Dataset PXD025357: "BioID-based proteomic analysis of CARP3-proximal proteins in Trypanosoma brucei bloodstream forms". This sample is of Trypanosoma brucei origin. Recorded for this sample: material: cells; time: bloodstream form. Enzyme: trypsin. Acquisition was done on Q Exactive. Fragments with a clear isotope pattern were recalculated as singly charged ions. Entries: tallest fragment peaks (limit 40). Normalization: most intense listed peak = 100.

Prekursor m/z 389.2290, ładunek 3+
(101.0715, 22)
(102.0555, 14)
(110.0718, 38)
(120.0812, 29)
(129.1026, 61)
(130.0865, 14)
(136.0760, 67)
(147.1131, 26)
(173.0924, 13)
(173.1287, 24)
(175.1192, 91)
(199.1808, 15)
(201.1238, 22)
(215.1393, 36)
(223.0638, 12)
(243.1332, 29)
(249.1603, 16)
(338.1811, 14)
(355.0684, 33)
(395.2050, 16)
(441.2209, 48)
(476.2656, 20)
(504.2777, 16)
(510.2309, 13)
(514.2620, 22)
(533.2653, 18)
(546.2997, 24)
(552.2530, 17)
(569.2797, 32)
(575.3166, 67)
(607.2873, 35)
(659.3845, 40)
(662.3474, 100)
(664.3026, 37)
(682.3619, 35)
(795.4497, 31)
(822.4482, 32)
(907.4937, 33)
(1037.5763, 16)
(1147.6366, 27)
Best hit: KLELLQHER
Reliability: 99%
PTMs: none
Error: +3.1 ppm
Explained intensity: 27%
Organism: Trypanosoma brucei
Explained peaks:
175.1192: y1
441.2209: y3
569.2797: y4
682.3619: y5
795.4497: y6
1037.5763: y8
552.2530: y4-NH3
101.0715: imm Q
102.0555: imm E
110.0718: imm H